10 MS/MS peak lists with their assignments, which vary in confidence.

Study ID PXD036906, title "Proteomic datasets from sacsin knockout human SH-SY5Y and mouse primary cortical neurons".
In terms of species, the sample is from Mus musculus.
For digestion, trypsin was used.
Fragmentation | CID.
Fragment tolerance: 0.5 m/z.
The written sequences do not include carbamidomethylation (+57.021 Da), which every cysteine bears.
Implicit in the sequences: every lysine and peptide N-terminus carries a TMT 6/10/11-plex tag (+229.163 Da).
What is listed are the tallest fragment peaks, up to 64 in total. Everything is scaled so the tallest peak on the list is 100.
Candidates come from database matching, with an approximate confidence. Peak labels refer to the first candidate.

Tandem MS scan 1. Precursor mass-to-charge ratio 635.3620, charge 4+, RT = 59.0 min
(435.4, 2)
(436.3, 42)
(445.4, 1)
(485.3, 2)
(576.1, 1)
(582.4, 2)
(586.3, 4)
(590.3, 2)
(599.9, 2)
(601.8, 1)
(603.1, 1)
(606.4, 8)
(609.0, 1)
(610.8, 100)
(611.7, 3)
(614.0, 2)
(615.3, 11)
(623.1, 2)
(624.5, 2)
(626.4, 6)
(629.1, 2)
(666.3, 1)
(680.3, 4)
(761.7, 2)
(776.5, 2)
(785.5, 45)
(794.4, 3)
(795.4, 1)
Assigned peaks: {"610.8": "precursor-H3PO4⁴⁺", "785.5": "y13²⁺", "436.3": "b4-H3PO4²⁺", "680.3": "y11²⁺", "586.3": "y9²⁺", "590.3": "b6²⁺"}
ID: SKQS[Phospho]PISTPTSPGSLRK
Reliability: 45%
Competing matches: S[Phospho]KQSPISTPTSPGSLRK, probability 10%

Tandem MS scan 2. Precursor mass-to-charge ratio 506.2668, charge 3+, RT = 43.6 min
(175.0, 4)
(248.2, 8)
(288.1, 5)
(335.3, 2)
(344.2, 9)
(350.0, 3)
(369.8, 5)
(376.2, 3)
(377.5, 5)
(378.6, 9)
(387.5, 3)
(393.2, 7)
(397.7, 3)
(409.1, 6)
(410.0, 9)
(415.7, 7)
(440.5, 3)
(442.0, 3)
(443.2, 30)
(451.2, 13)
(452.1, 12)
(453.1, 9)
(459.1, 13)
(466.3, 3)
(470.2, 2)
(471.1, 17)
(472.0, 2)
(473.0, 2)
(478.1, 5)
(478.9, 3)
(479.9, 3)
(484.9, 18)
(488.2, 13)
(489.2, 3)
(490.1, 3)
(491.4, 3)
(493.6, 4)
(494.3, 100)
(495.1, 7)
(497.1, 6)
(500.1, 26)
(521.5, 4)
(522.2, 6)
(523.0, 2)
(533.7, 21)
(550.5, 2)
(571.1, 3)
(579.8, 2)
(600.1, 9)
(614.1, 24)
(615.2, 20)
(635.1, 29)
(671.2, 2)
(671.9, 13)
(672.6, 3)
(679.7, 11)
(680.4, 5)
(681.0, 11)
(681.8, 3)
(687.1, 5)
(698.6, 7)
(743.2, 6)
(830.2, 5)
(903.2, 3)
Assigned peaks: {"443.2": "b7-H2O²⁺", "614.1": "y4", "533.7": "b8²⁺", "459.1": "y7²⁺", "451.2": "y3", "671.9": "b10²⁺", "378.6": "b6-H2O²⁺", "344.2": "b5²⁺", "600.1": "b4", "415.7": "y6²⁺", "743.2": "y5", "687.1": "b5", "830.2": "y6", "288.1": "y2", "175.0": "y1", "903.2": "b7"}
ID: SPSVSSEYYIR
Reliability: 99%
Residues the ladder does not order: S1-V4

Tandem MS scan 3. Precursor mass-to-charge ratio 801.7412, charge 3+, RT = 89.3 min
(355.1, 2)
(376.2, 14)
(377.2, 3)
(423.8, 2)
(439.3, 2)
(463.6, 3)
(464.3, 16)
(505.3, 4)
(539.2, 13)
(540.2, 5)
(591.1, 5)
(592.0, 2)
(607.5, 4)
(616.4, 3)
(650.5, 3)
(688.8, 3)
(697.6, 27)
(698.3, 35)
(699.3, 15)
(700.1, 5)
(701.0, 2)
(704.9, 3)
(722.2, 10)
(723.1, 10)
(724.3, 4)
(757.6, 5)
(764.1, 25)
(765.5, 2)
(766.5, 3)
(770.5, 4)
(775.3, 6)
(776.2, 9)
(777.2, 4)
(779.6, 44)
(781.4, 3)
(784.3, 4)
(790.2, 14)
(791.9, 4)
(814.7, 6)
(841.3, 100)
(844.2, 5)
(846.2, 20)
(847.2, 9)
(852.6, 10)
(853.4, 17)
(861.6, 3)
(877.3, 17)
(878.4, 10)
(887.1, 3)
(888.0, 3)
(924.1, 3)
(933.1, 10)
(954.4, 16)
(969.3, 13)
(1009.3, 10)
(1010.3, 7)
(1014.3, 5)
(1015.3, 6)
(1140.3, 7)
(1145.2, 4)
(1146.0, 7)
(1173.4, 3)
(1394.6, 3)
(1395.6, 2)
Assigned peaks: {"779.6": "b11²⁺", "698.3": "b10²⁺", "764.1": "y9²⁺", "846.2": "y4", "853.4": "b12²⁺", "877.3": "b6", "376.2": "y1", "969.3": "y13-H2O²⁺", "539.2": "y2", "1009.3": "y5", "933.1": "b13²⁺", "776.2": "b5", "847.2": "y4+i", "1010.3": "y5+i", "540.2": "y2+i", "1014.3": "b14²⁺", "777.2": "b5+i", "616.4": "b9²⁺", "650.5": "y7²⁺", "377.2": "y1+i", "1394.6": "b10", "1395.6": "b10+i"}
ID: AFSIQTPEQYYFCYK
Reliability: 99%
Residues the ladder does not order: A1-Q5, P7-E8

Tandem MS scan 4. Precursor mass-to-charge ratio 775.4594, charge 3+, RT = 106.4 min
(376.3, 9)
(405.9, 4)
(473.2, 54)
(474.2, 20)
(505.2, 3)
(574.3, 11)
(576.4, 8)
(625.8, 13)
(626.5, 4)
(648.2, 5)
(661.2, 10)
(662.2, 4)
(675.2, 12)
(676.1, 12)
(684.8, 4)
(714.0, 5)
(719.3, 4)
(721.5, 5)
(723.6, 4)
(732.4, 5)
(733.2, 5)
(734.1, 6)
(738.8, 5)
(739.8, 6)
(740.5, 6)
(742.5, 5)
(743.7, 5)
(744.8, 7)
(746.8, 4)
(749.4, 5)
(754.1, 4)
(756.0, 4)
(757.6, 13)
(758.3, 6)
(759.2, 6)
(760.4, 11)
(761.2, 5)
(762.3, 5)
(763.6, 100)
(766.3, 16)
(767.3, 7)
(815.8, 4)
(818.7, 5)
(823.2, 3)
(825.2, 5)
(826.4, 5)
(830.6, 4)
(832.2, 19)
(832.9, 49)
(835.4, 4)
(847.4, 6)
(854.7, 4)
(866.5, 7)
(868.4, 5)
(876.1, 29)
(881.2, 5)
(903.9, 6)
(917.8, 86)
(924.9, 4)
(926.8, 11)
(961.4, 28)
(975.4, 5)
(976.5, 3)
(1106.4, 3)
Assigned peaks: {"917.8": "b15-H2O²⁺", "473.2": "y2", "832.9": "b13²⁺", "876.1": "b14²⁺", "474.2": "y2+i", "757.6": "b5", "625.8": "b10²⁺", "675.2": "b11²⁺", "574.3": "y3", "926.8": "b15²⁺", "661.2": "y4", "376.3": "y1", "847.4": "y5", "975.4": "y6", "662.2": "y4+i", "976.5": "y6+i"}
ID: EGLEVPLIAVVQWSTPK
Reliability: 90%
Residues the ladder does not order: E1-V5, P6-V10

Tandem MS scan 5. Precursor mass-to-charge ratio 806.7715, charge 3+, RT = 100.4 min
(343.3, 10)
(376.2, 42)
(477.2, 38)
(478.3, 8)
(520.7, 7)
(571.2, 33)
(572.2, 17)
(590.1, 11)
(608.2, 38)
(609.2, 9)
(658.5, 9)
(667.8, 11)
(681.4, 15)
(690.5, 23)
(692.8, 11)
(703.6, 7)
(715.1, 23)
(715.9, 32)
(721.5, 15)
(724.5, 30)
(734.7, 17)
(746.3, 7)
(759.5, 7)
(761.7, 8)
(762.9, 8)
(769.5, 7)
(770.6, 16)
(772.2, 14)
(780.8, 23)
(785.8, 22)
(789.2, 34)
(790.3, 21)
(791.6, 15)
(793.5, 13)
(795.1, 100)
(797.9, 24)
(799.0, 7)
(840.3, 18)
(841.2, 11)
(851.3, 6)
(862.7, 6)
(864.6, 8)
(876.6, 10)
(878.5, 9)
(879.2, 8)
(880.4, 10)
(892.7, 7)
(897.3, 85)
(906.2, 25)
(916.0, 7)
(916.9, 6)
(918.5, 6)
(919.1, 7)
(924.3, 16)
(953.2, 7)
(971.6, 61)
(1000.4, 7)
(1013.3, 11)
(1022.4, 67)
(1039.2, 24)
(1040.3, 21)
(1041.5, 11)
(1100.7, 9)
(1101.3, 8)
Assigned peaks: {"1022.4": "b16²⁺ or b7-NH3", "971.6": "b15²⁺ or y6", "376.2": "y1", "608.2": "y3", "477.2": "y2", "571.2": "b3", "724.5": "b11²⁺", "906.2": "b14²⁺", "690.5": "y10²⁺", "840.3": "b13-H2O²⁺", "572.2": "b3+i", "770.6": "y11²⁺", "924.3": "y14²⁺", "681.4": "y10-H2O²⁺", "721.5": "y4", "667.8": "b10²⁺", "343.3": "b1", "609.2": "y3+i", "478.3": "y2+i"}
ID: LPMPPNCPPTLYSLMTK
Reliability: 99%
Residues the ladder does not order: P2-M3, P4-N6, P8-T10, Y12-S13

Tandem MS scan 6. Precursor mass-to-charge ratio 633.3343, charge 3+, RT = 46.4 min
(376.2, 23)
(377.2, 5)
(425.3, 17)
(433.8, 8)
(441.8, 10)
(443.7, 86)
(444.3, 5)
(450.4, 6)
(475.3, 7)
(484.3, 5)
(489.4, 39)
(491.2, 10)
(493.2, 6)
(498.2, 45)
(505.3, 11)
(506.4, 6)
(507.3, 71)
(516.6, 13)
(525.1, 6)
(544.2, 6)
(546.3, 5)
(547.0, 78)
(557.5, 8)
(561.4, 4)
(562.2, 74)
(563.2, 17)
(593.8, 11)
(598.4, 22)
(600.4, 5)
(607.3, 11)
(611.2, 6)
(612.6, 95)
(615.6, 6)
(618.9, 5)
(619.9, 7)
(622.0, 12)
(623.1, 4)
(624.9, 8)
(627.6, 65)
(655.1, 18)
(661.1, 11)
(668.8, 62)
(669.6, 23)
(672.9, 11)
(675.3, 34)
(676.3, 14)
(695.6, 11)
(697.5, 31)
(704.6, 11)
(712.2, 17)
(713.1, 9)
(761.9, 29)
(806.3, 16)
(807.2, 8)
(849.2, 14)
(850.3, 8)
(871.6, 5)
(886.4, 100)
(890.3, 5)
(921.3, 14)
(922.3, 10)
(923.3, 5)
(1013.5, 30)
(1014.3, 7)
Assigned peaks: {"612.6": "b8²⁺", "547.0": "b7²⁺", "562.2": "y3", "668.8": "b9²⁺", "489.4": "b6²⁺", "675.3": "y4", "697.5": "b10²⁺", "761.9": "b11²⁺", "376.2": "y1", "712.2": "b4", "425.3": "b5²⁺", "563.2": "y3+i", "806.3": "y5 or y11²⁺", "921.3": "y6", "849.2": "b5", "676.3": "y4+i", "505.3": "y2", "593.8": "y8²⁺", "922.3": "y6+i", "713.1": "b4+i", "850.3": "b5+i", "525.1": "y7²⁺", "544.2": "y3-H2O", "377.2": "y1+i"}
ID: GYYVHQDMLGEK
Reliability: 99%
Residues the ladder does not order: G1-V4

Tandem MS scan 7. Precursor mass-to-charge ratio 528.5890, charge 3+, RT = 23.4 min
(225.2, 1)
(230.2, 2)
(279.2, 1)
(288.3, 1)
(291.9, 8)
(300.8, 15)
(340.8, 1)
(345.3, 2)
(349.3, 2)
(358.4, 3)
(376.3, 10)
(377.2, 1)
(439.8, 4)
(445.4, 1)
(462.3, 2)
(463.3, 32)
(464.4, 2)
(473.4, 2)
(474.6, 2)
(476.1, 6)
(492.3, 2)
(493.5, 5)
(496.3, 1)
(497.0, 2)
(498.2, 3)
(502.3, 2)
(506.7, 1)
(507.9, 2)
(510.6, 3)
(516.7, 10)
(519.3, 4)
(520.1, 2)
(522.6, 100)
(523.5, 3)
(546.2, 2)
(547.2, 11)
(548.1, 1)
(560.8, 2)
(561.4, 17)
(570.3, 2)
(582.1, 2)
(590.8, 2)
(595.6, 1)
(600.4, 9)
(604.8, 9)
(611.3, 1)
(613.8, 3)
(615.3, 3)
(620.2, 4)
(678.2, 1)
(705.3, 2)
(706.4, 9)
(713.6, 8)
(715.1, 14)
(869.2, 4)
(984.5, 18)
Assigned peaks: {"522.6": "precursor-H2O³⁺", "463.3": "y2", "984.5": "b7", "561.4": "b8²⁺", "300.8": "y3²⁺", "715.1": "y4", "376.3": "y1", "706.4": "b5", "600.4": "y3", "604.8": "b9²⁺", "869.2": "b6", "620.2": "y9²⁺", "439.8": "y5²⁺", "464.4": "y2+i", "377.2": "y1+i"}
ID: DGSGCYDHSK
Reliability: 99%
Residues the ladder does not order: G2-C5

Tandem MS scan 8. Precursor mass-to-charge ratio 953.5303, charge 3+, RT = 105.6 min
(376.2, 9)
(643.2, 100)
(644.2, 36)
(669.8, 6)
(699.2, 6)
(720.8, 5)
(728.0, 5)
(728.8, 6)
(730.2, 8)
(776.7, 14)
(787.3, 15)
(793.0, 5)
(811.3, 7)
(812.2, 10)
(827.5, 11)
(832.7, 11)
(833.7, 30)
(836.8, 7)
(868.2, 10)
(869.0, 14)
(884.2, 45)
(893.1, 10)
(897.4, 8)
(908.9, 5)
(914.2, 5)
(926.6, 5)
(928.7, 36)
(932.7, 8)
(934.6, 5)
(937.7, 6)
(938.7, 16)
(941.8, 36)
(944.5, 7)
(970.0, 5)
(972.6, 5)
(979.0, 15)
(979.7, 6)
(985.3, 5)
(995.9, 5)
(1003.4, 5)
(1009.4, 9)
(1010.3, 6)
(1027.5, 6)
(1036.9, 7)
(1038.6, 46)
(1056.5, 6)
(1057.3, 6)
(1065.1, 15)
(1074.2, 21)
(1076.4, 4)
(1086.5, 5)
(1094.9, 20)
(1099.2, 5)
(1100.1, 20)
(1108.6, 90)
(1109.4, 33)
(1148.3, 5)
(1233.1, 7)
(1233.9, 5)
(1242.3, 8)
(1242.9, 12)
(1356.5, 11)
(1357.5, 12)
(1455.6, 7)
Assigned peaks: {"643.2": "y4", "1108.6": "b19²⁺", "644.2": "y4+i", "928.7": "b15²⁺", "787.3": "y6", "979.0": "b16²⁺", "1065.1": "b18²⁺", "1356.5": "b10", "827.5": "b13-H2O²⁺", "893.1": "b14²⁺", "376.2": "y1", "730.2": "y5", "1242.3": "b22²⁺", "1455.6": "b11", "1233.1": "b22-H2O²⁺", "1057.3": "y9-NH3", "1027.5": "b17-H2O²⁺", "699.2": "b4", "1003.4": "y8", "970.0": "b16-H2O²⁺"}
ID: ENLILQETSVVESLATDGSPGLK
Reliability: 90%
Residues the ladder does not order: E1-I4, L5-V10, E12-L14, P20-L22

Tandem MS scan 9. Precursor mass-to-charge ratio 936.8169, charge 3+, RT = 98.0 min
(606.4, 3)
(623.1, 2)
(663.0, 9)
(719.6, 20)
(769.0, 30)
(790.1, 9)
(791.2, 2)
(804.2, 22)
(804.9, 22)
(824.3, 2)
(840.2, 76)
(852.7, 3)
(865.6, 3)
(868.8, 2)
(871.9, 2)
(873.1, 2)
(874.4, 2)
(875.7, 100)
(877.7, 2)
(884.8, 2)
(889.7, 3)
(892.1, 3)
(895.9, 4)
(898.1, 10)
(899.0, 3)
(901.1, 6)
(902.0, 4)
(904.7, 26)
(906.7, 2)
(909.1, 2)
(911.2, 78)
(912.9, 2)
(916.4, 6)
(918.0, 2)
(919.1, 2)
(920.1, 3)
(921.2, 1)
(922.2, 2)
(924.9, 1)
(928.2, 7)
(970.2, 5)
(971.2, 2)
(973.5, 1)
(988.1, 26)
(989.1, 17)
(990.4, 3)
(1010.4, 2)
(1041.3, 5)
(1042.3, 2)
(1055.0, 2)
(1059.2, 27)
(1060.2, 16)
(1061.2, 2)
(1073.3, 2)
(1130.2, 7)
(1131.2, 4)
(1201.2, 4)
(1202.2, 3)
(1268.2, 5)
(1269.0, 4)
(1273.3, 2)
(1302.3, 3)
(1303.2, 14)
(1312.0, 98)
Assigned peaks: {"875.7": "b16²⁺", "1312.0": "b24²⁺", "911.2": "b17²⁺", "840.2": "b15²⁺", "769.0": "b13²⁺", "1059.2": "y10", "988.1": "y9", "804.9": "b14²⁺", "989.1": "y9+i", "1060.2": "y10+i", "1303.2": "b24-NH3²⁺ or b24-H2O²⁺", "790.1": "y7", "1130.2": "y11", "1268.2": "b23²⁺", "970.2": "y9-H2O", "1041.3": "y10-H2O", "1131.2": "y11+i", "971.2": "y9-H2O+i", "873.1": "y8-H2O", "791.2": "y7+i", "1042.3": "y10-H2O+i"}
ID: LAEPVASSQVLIVAAAAPTS[Phospho]PDHSPA
Reliability: 85%
Residues the ladder does not order: L1-V13, P18-T19, S20-H23, P25-A26

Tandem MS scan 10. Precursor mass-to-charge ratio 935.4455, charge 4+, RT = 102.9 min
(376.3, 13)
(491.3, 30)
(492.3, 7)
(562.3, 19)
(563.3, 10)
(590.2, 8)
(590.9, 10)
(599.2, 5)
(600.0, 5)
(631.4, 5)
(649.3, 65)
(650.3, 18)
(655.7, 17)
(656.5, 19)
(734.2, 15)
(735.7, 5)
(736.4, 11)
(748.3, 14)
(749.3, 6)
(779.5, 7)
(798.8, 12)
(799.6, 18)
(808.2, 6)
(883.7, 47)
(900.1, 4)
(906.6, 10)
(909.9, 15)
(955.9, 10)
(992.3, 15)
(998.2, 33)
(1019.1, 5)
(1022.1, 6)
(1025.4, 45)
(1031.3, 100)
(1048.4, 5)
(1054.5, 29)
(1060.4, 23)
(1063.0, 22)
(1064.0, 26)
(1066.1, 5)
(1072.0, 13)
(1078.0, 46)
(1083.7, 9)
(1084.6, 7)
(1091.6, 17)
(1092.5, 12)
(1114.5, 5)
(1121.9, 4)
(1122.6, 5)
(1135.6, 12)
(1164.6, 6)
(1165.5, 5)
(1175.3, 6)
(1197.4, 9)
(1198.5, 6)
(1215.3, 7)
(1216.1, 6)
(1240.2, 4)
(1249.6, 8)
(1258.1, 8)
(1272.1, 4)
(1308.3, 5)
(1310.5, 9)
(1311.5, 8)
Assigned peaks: {"649.3": "y4", "491.3": "y2", "1054.5": "y18-NH3²⁺ or y18-H2O²⁺", "1063.0": "y18²⁺", "562.3": "y3", "650.3": "y4+i", "1091.6": "y19²⁺", "748.3": "y5", "376.3": "y1", "906.6": "y15²⁺", "1310.5": "b10", "1197.4": "b9", "1311.5": "b10+i", "492.3": "y2+i", "749.3": "y5+i", "1198.5": "b9+i", "1164.6": "b20²⁺"}
ID: VFDAGDYSLLCSGPSENGQTWTGGDFVSADK
Reliability: 90%
Residues the ladder does not order: V1-L9, C11-S12, P14-E16, N17-T20, W21-F26